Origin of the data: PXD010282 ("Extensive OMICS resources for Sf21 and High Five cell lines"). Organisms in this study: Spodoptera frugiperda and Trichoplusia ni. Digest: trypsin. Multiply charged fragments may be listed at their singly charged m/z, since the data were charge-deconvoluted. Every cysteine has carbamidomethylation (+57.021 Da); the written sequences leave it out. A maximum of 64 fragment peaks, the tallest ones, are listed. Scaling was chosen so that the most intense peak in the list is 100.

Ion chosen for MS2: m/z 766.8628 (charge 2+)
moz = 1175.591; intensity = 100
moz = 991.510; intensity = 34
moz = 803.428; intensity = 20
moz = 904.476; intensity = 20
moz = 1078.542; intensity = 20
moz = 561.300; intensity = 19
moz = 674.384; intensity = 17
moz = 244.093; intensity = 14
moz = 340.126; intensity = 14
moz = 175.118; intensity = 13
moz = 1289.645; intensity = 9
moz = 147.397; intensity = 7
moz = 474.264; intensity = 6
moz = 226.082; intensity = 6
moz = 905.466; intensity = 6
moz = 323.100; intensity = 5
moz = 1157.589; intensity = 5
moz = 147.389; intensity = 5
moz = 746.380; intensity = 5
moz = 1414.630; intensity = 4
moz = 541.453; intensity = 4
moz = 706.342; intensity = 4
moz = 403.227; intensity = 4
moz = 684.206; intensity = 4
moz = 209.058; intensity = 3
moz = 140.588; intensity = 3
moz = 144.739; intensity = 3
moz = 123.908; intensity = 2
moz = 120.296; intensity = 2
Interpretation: ENNPSSTELSALDR (0.99)
Share of listed intensity explained: 84%; Bond coverage: 11 of 13; Protein match: Chromosome-associated kinesin KIF4 isoform X1 (LOC113498753, A0A7E5W251); Species: Trichoplusia ni; Precursor neutral mass: 1531.711 Da; Order not fixed by the main ion series: E1-N2, L12-D13
Ions assigned:
moz = 1175.591; intensity = 100; ann = y11
moz = 991.510; intensity = 34; ann = y9
moz = 803.428; intensity = 20; ann = y7
moz = 904.476; intensity = 20; ann = y8
moz = 1078.542; intensity = 20; ann = y10
moz = 561.300; intensity = 19; ann = y5
moz = 674.384; intensity = 17; ann = y6
moz = 244.093; intensity = 14; ann = b2
moz = 340.126; intensity = 14; ann = b3-18
moz = 175.118; intensity = 13; ann = y1
moz = 1289.645; intensity = 9; ann = y12
moz = 147.397; intensity = 7; ann = ?
moz = 474.264; intensity = 6; ann = y4
moz = 226.082; intensity = 6; ann = b2-18
moz = 905.466; intensity = 6; ann = ?
moz = 323.100; intensity = 5; ann = ?
moz = 1157.589; intensity = 5; ann = y11-18
moz = 147.389; intensity = 5; ann = ?
moz = 746.380; intensity = 5; ann = ?
moz = 1414.630; intensity = 4; ann = ?
moz = 541.453; intensity = 4; ann = ?
moz = 706.342; intensity = 4; ann = ?
moz = 403.227; intensity = 4; ann = y3
moz = 684.206; intensity = 4; ann = ?
moz = 209.058; intensity = 3; ann = ?
moz = 140.588; intensity = 3; ann = ?
moz = 144.739; intensity = 3; ann = ?
moz = 123.908; intensity = 2; ann = ?
moz = 120.296; intensity = 2; ann = ?